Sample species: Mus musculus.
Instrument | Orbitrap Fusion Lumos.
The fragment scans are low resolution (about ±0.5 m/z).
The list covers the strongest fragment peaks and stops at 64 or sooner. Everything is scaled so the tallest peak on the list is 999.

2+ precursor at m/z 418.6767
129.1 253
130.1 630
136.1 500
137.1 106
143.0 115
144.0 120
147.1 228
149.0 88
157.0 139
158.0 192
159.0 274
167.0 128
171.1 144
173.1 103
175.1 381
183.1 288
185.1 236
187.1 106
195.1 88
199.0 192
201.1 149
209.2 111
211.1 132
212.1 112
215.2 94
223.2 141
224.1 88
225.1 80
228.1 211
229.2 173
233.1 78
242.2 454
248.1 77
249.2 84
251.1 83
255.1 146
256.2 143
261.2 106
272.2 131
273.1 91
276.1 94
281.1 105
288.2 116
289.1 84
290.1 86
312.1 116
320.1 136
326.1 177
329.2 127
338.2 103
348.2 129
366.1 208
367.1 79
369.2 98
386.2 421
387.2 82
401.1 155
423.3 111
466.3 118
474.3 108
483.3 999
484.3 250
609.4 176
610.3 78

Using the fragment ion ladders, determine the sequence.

For precursor m/z 418.6767 and charge 2+: neutral mass 835.339 Da.

y ladder, read from the C-terminal end, beginning with water plus a proton (19.018):
y1 175.1: +156.1 = R
y2 272.2: +97.1 = P
y3 329.2: +57.0 = G
y4 386.2: +57.0 = G
y5 483.3: +97.1 = P
Between the last y ion and the whole peptide (MH+): 353.0 = residues left unassigned

Result: {353.0}PGGPR, incomplete where a mass is shown.

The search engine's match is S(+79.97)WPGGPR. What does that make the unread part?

S(+79.97)W accounts for the 353.0 gap (calc. 353.078).
The whole peptide comes to 835.338 Da, against 835.339 measured.

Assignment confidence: confident, 99%
Peak assignments:
- 159.0: imm(W)
- 175.1: y1
- 242.2: y5(2+)
- 272.2: y2
- 326.1: a2
- 329.2: y3
- 386.2: y4
- 387.2: y4+i
- 423.3: a3
- 483.3: y5
- 484.3: y5+i